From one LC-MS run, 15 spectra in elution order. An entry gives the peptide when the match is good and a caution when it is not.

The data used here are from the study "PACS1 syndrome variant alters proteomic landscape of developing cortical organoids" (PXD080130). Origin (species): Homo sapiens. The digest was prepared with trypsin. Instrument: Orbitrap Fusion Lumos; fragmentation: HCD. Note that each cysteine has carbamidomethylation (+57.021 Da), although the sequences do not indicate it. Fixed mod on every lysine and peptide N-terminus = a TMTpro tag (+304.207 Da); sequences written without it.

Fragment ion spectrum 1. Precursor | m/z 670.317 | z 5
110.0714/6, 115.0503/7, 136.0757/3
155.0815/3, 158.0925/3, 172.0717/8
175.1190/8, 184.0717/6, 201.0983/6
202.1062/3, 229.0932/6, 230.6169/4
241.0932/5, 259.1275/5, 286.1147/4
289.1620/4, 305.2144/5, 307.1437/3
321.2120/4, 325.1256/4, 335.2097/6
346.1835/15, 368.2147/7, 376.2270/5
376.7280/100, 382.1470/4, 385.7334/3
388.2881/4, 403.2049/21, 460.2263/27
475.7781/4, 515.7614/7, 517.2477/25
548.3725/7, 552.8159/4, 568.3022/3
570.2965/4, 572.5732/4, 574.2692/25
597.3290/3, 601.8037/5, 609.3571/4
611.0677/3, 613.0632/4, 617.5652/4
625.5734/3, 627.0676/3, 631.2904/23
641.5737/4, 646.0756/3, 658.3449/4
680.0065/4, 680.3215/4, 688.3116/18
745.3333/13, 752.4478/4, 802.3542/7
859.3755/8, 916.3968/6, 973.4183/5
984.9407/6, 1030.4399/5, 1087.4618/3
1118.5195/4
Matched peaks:
* 175.12 = y1
* 289.16 = y3
* 346.18 = y4
* 403.20 = y5
* 202.11 = y5^2+
* 460.23 = y6
* 230.62 = y6^2+
* 517.25 = y7
* 259.13 = y7^2+
* 574.27 = y8
* 631.29 = y9
* 688.31 = y10
* 745.33 = y11
* 802.35 = y12
* 859.38 = y13
* 916.40 = y14
* 973.42 = y15
* 1030.44 = y16
* 1087.46 = y17
* 335.21 = b3^2+
* 601.80 = b8^2+
* 658.34 = b9^2+
* 158.09 = y1-NH3
* 752.45 = b4-H3PO4
* 376.73 = b4-H3PO4^2+
* 475.78 = b6-H3PO4^2+
* 515.76 = b6-H2O^2+
* 552.82 = b8-H3PO4^2+
* 609.36 = b9-H3PO4^2+
* 115.05 = int GG
* 155.08 = int PG
* 172.07 = int GGG
* 229.09 = int GGGG
* 110.07 = immonium H
* 136.08 = immonium Y
* 305.21 = cleaved tag
Suggested sequence: RAHT(+79.97)PTPGIYM(+15.99)GRPTHSGGGGGGGGGGGGGGGGR 70%; or RAHTPT(+79.97)PGIYM(+15.99)GRPTHSGGGGGGGGGGGGGGGGR 30%
The doubt is over which residue is modified.

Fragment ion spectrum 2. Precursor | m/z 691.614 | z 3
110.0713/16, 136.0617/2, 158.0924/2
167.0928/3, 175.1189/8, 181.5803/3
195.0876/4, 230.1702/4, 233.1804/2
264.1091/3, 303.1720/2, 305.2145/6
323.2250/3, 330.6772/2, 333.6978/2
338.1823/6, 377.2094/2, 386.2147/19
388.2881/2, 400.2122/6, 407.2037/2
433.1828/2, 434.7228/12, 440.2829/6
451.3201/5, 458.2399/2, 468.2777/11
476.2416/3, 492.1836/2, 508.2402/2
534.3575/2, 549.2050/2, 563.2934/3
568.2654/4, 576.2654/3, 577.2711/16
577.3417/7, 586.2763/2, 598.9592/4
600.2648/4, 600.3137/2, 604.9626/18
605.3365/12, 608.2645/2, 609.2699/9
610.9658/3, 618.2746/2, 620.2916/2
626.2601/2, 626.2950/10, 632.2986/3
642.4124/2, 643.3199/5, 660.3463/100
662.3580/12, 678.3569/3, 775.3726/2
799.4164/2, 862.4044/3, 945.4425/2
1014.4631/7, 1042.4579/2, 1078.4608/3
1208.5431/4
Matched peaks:
* 175.12 = y1
* 338.18 = y2
* 468.28 = b1
* 605.34 = b2
* 303.17 = b2^2+
* 662.36 = b3
* 799.42 = b4
* 400.21 = b4^2+
* 158.09 = y1-NH3
* 407.20 = y3-H3PO4
* 563.29 = y5-H3PO4
* 660.35 = y6-H3PO4
* 330.68 = y6-H3PO4^2+
* 775.37 = y7-H3PO4
* 862.40 = y8-H3PO4
* 434.72 = b5-H3PO4^2+
* 508.24 = b6-H3PO4^2+
* 609.27 = b8-H3PO4^2+
* 440.28 = a1
* 577.34 = a2
* 167.09 = int HG-CO
* 195.09 = int HG
* 110.07 = immonium H
* 305.21 = cleaved tag
Suggested sequence: YHGHS(+79.97)M(+15.99)SDPGVS(+79.97)YR 99%

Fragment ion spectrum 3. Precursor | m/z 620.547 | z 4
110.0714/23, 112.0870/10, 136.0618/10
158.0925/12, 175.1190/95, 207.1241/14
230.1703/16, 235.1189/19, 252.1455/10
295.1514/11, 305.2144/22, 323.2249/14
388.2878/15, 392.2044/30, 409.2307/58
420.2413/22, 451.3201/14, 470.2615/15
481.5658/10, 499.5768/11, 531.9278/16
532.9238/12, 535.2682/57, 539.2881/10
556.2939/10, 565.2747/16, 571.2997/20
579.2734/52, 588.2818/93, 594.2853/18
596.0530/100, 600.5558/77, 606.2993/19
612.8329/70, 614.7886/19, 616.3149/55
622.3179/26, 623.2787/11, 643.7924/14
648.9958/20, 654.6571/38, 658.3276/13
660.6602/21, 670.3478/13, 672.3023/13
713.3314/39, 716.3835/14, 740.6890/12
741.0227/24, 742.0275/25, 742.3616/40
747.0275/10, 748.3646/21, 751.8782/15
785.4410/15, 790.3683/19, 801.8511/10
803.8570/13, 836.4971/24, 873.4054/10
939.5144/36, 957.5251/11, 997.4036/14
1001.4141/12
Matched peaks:
* 175.12 = y1
* 409.23 = y3
* 420.24 = b1
* 535.27 = b2
* 579.27 = b7^2+
* 643.79 = b8^2+
* 481.57 = b9^3+
* 532.92 = b11^3+
* 565.27 = b12^3+
* 158.09 = y1-NH3
* 295.15 = y2-NH3
* 392.20 = y3-NH3
* 785.44 = y7-H3PO4
* 939.51 = y9-H3PO4
* 470.26 = y9-H3PO4^2+
* 612.83 = y11-H3PO4^2+
* 670.35 = y12-H3PO4^2+
* 751.88 = y13-H3PO4^2+
* 713.33 = b9-NH3^2+
* 790.37 = b11-NH3^2+
* 596.05 = p-H3PO4^4+
* 207.12 = int PH-CO
* 235.12 = int PH
* 110.07 = immonium H
* 112.09 = immonium R-NH3
* 305.21 = cleaved tag
Suggested sequence: DDTSRYDERPGPS(+79.97)PLPHR 99%

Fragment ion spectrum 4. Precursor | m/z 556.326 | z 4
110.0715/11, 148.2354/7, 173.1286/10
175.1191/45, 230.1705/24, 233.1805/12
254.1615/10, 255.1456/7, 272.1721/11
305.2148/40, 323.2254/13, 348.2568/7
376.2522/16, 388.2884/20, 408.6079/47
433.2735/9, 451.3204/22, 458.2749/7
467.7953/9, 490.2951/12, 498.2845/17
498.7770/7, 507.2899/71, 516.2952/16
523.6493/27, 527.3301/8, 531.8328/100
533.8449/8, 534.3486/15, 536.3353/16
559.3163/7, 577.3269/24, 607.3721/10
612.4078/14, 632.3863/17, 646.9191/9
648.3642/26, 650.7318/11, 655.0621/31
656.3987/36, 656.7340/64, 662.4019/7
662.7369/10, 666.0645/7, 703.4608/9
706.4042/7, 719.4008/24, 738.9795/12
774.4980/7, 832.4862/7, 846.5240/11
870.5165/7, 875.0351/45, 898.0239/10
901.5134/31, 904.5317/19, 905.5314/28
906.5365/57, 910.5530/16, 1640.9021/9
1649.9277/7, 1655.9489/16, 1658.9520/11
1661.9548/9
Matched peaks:
* 175.12 = y1
* 612.41 = y5^2+
* 408.61 = y5^3+
* 376.25 = b1
* 433.27 = b2
* 490.30 = b3
* 577.33 = b4
* 648.36 = b5
* 719.40 = b6
* 832.49 = b7
* 646.92 = y6-H3PO4^2+
* 703.46 = y7-H3PO4^2+
* 738.98 = y8-H3PO4^2+
* 774.50 = y9-H3PO4^2+
* 846.52 = y11-H3PO4^2+
* 875.04 = y12-H3PO4^2+
* 559.32 = b4-H2O
* 901.51 = b8-H3PO4
* 348.26 = a1
* 531.83 = p-H3PO4^4+
* 305.21 = cleaved tag
Suggested sequence: AGGSAALS(+79.97)PSKKR 99%

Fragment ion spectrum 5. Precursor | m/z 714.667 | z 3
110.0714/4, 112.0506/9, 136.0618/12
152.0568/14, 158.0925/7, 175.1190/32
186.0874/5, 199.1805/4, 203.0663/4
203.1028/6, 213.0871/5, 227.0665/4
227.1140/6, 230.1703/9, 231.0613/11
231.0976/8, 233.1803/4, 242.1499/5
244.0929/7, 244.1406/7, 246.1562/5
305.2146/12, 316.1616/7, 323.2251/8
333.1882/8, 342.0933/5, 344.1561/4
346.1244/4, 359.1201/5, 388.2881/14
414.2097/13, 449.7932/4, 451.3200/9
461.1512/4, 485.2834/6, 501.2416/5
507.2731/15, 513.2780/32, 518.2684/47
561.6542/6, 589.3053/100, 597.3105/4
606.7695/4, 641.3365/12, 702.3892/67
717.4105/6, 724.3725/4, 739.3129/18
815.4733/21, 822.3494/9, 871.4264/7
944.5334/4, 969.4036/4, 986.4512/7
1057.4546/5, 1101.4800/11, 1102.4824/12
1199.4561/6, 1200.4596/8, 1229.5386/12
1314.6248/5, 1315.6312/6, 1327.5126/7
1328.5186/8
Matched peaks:
* 175.12 = y1
* 507.27 = b2
* 717.41 = b4
* 158.09 = y1-NH3
* 414.21 = y4-NH3
* 305.21 = cleaved tag
Suggested sequence: DSPLQGSGQQNS(+79.97)QAGQR 50%; or DSPLQGS(+79.97)GQQNSQAGQR 5%
The doubt is over which residue is modified.

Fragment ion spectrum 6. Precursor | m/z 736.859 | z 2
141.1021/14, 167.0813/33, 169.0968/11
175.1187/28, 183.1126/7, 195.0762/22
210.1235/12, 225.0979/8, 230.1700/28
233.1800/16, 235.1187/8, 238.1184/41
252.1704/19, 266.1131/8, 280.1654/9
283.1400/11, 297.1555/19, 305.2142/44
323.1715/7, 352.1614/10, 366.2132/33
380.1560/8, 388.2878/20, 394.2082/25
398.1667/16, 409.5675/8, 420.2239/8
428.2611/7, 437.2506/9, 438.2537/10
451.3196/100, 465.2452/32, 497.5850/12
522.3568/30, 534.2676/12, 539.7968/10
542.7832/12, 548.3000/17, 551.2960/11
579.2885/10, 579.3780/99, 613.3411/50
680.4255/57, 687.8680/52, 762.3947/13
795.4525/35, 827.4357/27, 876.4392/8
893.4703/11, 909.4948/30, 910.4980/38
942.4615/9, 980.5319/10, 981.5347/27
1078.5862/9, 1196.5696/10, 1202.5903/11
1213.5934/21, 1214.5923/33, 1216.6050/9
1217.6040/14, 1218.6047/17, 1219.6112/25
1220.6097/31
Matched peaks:
* 175.12 = y1
* 548.30 = b2
* 762.39 = b4
* 876.44 = b5
* 428.26 = y4-H3PO4
* 613.34 = y6-H3PO4
* 827.44 = y8-H3PO4
* 942.46 = y9-H3PO4
* 687.87 = p-H3PO4^2+
* 305.21 = cleaved tag
Suggested sequence: QDVDNAS(+79.97)LAR 99%

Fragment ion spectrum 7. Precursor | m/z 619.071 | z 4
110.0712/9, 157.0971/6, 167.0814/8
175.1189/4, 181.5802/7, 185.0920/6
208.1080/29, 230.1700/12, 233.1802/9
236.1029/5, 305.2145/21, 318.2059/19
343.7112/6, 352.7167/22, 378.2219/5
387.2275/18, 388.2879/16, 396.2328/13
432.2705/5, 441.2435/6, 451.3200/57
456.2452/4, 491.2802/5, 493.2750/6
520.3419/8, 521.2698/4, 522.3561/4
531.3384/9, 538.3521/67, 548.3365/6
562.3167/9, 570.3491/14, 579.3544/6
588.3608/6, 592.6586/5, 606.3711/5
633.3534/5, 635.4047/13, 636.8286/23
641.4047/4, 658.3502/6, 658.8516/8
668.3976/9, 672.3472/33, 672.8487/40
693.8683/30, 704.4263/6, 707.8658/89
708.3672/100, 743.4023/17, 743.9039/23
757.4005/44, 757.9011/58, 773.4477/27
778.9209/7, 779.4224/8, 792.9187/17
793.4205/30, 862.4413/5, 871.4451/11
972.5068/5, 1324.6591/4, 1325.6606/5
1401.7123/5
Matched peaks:
* 451.32 = y1
* 538.35 = y2
* 635.40 = y3
* 318.21 = y3^2+
* 491.28 = b2
* 562.32 = b3
* 633.35 = b4
* 636.83 = b10^2+
* 672.35 = b11^2+
* 707.87 = b12^2+
* 757.40 = b13^2+
* 792.92 = b14^2+
* 520.34 = y2-H2O
* 704.43 = y4-H3PO4
* 352.72 = y4-H3PO4^2+
* 396.23 = y5-H3PO4^2+
* 521.27 = y7-H2O^2+
* 972.51 = b7-NH3
* 157.10 = int PS-CO
* 167.08 = int PS-H2O
* 185.09 = int PS
* 305.21 = cleaved tag
* 672.85 = b11^2+ iso1
* 708.37 = b12^2+ iso1
* 757.90 = b13^2+ iso1
* 793.42 = b14^2+ iso1
Suggested sequence: GEAAAERPGEAAVASS(+79.97)PSK 98%

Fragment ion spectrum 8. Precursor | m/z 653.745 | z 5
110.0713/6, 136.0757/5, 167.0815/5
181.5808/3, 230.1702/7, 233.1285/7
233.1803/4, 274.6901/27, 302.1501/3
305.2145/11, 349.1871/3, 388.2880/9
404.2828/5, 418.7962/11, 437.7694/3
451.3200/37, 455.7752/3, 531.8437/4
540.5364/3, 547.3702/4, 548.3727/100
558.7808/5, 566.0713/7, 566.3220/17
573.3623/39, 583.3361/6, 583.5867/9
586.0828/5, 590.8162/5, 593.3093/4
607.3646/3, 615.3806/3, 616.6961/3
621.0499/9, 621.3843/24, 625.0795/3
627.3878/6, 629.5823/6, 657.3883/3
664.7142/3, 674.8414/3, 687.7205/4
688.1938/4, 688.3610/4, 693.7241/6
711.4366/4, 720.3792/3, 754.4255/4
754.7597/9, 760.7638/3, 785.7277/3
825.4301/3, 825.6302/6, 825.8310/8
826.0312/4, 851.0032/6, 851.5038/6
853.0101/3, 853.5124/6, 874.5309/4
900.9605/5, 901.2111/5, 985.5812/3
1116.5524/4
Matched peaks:
* 451.32 = y1
* 548.37 = y2
* 274.69 = y2^2+
* 711.44 = y3
* 404.28 = b1
* 418.80 = b2^2+
* 531.84 = b4^2+
* 573.36 = b5-H3PO4^2+
* 110.07 = immonium H
* 136.08 = immonium Y
* 305.21 = cleaved tag
Suggested sequence: VKPET(+79.97)PPRQSHSGSIS(+79.97)PYPK 50%; or VKPET(+79.97)PPRQS(+79.97)HSGSISPYPK 15%; or VKPET(+79.97)PPRQSHS(+79.97)GSISPYPK 10%; or VKPET(+79.97)PPRQSHSGS(+79.97)ISPYPK 10%
The doubt is over which residue is modified.

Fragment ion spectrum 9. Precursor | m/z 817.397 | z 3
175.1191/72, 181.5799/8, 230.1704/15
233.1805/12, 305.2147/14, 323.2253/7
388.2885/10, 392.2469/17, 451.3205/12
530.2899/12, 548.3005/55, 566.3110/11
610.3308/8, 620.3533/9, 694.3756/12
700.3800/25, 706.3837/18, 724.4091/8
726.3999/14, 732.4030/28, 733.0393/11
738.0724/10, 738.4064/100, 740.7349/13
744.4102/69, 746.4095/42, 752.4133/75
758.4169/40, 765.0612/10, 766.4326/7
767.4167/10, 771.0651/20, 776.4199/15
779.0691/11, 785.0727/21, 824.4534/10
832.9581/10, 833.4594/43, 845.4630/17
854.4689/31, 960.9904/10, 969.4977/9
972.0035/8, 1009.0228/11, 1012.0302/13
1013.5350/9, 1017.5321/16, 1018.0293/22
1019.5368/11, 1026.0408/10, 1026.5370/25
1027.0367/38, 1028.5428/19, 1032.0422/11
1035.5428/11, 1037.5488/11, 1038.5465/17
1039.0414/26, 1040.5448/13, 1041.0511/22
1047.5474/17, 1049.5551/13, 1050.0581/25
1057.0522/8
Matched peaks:
* 175.12 = y1
* 392.25 = b1
* 566.31 = b3
* 766.43 = y6-H2O
* 767.42 = y6-NH3
* 548.30 = b3-H2O
* 744.41 = b5-H2O
* 845.46 = b6-H3PO4
* 1032.04 = b16-H3PO4^2+
* 610.33 = int PIRQD
* 305.21 = cleaved tag
Suggested sequence: SSSPVT(+79.97)ELASRS(+79.97)PIRQDR 35%; or SSS(+79.97)PVTELASRS(+79.97)PIRQDR 25%; or SSSPVTELAS(+79.97)RS(+79.97)PIRQDR 5%; or SSSPVT(+79.97)ELAS(+79.97)RSPIRQDR 5%
The doubt is over which residue is modified.

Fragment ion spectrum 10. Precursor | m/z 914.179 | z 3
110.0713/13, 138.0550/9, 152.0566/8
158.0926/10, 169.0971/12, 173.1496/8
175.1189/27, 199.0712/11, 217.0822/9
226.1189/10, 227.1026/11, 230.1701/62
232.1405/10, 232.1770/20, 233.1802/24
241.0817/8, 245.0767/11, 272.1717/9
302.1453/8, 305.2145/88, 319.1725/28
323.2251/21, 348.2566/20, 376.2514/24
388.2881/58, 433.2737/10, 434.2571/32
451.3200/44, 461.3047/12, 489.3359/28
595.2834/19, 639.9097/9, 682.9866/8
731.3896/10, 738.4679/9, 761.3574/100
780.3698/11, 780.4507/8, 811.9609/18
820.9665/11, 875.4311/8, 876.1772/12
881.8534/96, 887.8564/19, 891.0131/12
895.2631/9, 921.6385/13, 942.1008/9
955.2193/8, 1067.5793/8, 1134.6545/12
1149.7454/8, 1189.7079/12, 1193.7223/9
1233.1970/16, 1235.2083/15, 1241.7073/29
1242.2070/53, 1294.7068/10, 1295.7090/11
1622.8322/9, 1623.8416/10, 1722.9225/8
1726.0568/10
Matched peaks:
* 175.12 = y1
* 232.14 = y2
* 319.17 = y3
* 595.28 = y5
* 376.25 = b1
* 489.34 = b2
* 921.64 = b3
* 1149.75 = b5
* 158.09 = y1-NH3
* 302.15 = y3-NH3
* 761.36 = y7-H3PO4
* 1294.71 = y9-H3PO4
* 1622.83 = y12-H3PO4
* 348.26 = a1
* 305.21 = cleaved tag
* 1295.71 = y9-H3PO4 iso1
* 1623.84 = y12-H3PO4 iso1
Suggested sequence: AIKVEQATKPS(+79.97)FESGR 95%

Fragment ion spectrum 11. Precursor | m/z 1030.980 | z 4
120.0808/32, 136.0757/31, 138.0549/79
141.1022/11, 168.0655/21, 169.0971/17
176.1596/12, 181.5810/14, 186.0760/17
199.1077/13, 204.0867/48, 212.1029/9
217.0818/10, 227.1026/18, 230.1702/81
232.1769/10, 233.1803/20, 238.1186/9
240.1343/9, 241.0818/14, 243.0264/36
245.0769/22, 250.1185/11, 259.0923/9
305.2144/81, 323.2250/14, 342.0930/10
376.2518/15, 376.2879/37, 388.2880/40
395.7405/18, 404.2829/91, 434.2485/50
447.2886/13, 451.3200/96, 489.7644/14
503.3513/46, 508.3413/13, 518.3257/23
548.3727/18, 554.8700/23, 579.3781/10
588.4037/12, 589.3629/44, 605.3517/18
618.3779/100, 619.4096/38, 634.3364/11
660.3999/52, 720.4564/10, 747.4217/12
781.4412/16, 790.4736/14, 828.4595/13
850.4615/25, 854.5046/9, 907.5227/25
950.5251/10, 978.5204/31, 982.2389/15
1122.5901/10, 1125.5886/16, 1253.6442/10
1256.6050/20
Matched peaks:
* 451.32 = y1
* 907.52 = y11^2+
* 605.35 = y11^3+
* 1122.59 = y15^2+
* 404.28 = b1
* 503.35 = b2
* 618.38 = b3
* 781.44 = b4
* 850.46 = b5-H3PO4
* 978.52 = b6-H3PO4
* 1125.59 = b7-H3PO4
* 1253.64 = b8-H3PO4
* 376.29 = a1
* 120.08 = immonium F
* 136.08 = immonium Y
* 305.21 = cleaved tag
Suggested sequence: VVDYS(+79.97)QFQES(+79.97)DDADEDYGRDSGPPTKK 85%

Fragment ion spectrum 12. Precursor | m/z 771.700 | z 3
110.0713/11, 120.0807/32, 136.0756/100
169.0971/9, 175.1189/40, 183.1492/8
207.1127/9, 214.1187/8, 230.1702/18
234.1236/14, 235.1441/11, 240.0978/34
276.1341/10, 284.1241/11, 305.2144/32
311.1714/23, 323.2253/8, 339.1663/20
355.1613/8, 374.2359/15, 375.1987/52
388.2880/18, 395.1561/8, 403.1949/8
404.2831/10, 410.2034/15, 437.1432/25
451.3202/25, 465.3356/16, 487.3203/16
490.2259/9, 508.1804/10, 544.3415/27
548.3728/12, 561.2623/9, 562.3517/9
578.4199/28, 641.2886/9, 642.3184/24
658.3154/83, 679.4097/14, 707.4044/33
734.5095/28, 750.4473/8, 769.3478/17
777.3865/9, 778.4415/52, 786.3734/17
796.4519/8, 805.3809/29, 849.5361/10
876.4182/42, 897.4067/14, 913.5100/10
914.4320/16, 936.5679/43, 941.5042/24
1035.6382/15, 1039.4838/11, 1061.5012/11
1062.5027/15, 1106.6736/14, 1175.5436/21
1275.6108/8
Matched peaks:
* 175.12 = y1
* 375.20 = y3
* 490.23 = y4
* 561.26 = y5
* 658.32 = y6
* 786.37 = y7
* 914.43 = y8
* 1061.50 = y9
* 1175.54 = y10
* 642.32 = b3
* 805.38 = b4
* 876.42 = b5
* 1039.48 = b6
* 641.29 = y6-NH3
* 769.35 = y7-NH3
* 897.41 = y8-NH3
* 487.32 = b2-H3PO4
* 544.34 = b3-H3PO4
* 707.40 = b4-H3PO4
* 778.44 = b5-H3PO4
* 941.50 = b6-H3PO4
* 777.39 = a4
* 169.10 = int PA
* 214.12 = int VN
* 276.13 = int FQ
* 284.12 = int PAD
* 355.16 = int PADA
* 120.08 = immonium F
* 136.08 = immonium Y
* 305.21 = cleaved tag
* 1062.50 = y9 iso1
Suggested sequence: S(+79.97)LGYAYVNFQQPADAER 99%

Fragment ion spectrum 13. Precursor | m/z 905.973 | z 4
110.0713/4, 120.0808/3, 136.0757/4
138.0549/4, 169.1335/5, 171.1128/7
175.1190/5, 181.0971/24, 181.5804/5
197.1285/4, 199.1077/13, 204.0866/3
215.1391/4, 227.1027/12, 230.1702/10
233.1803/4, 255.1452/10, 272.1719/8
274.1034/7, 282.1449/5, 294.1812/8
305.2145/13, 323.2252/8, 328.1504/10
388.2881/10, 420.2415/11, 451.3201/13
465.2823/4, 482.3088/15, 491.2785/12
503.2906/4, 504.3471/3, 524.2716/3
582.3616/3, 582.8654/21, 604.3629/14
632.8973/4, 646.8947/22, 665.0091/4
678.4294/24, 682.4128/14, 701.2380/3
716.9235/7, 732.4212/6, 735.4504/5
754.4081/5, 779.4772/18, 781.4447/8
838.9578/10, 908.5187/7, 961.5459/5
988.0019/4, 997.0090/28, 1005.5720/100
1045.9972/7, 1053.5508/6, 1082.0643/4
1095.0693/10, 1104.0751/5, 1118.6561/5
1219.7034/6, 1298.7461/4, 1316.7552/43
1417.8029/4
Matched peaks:
* 175.12 = y1
* 272.17 = y2
* 482.31 = y4
* 678.43 = y6
* 779.48 = y7
* 908.52 = y8
* 1005.57 = y9
* 503.29 = y9^2+
* 1118.66 = y10
* 1219.70 = y11
* 1316.76 = y12
* 1417.80 = y13
* 420.24 = b1
* 491.28 = b2
* 604.36 = b3
* 732.42 = b4
* 582.87 = b5^2+
* 646.89 = b6^2+
* 682.41 = b7^2+
* 1046.00 = b13^2+
* 255.15 = y2-NH3
* 465.28 = y4-NH3
* 1298.75 = y12-H2O
* 716.92 = b8-H3PO4^2+
* 781.44 = b9-H3PO4^2+
* 838.96 = b10-H3PO4^2+
* 997.01 = b13-H3PO4^2+
* 1053.55 = b14-H3PO4^2+
* 1104.08 = b15-H3PO4^2+
* 169.13 = int PV-CO
* 171.11 = int TP-CO
* 181.10 = int TP-H2O
* 197.13 = int PV
* 199.11 = int TP
* 215.14 = int LT
* 227.10 = int PE
* 294.18 = int PVP
* 328.15 = int PET
* 524.27 = int PETPV
* 305.21 = cleaved tag
Suggested sequence: DAIQKQAS(+79.97)EDSNDLTPTLPETPVPLPR 99%

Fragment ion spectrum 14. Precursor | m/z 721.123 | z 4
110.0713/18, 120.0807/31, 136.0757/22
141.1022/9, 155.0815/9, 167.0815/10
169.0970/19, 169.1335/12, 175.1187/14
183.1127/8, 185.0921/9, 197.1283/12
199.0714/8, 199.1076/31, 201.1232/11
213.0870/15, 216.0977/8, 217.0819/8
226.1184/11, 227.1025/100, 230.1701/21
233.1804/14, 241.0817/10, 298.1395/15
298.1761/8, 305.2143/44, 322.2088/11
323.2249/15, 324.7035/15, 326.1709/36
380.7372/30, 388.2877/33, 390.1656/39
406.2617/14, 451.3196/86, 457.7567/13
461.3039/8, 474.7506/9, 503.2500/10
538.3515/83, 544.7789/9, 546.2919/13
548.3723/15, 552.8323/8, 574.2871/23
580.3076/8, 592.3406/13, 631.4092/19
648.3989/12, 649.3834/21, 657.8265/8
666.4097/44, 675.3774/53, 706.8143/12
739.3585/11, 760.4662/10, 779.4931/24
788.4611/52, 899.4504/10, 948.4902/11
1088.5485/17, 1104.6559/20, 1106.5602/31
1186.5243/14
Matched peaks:
* 451.32 = y1
* 538.35 = y2
* 666.41 = y3
* 779.49 = y4
* 1104.66 = y7
* 552.83 = y7^2+
* 406.26 = b1
* 592.34 = b2
* 648.40 = y3-H2O
* 649.38 = y3-NH3
* 324.70 = y3-H2O^2+
* 675.38 = b3-H3PO4
* 788.46 = b4-H3PO4
* 948.49 = b5-H3PO4
* 1106.56 = b7-H3PO4
* 1186.52 = b7-H2O
* 298.14 = int APE
* 326.17 = int PEV
* 390.17 = int PEY
* 503.25 = int PEYL
* 574.29 = int PEYLA
* 136.08 = immonium Y
* 305.21 = cleaved tag
Suggested sequence: TWT(+79.97)LCGTPEYLAPEVIQSK 99%

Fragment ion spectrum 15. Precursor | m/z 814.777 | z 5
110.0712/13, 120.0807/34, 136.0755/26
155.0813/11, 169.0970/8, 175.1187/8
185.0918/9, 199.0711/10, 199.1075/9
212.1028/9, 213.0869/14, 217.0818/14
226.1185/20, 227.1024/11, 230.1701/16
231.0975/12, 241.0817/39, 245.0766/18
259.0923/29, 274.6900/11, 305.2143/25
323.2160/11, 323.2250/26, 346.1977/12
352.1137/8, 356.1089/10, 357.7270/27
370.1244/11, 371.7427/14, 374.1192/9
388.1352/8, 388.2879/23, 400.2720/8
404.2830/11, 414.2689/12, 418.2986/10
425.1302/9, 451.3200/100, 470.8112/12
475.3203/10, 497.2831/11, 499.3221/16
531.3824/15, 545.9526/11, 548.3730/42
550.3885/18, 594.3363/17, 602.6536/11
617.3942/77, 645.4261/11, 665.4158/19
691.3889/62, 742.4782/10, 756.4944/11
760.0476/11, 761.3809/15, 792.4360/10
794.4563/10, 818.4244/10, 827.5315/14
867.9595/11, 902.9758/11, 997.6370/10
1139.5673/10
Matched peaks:
* 175.12 = y1
* 497.28 = y4
* 594.34 = y5
* 691.39 = y6
* 346.20 = y6^2+
* 792.44 = y7
* 404.28 = b1
* 617.39 = b3
* 827.53 = b5
* 997.64 = b7
* 370.12 = int EEE-H2O
* 388.14 = int EEE
* 136.08 = immonium Y
* 305.21 = cleaved tag
Suggested sequence: VVNPLIGLLGEYGGDSDY(+79.97)EEEEEEEQTPPPQPR 45%; or VVNPLIGLLGEY(+79.97)GGDSDYEEEEEEEQTPPPQPR 40%
The doubt is over which residue is modified.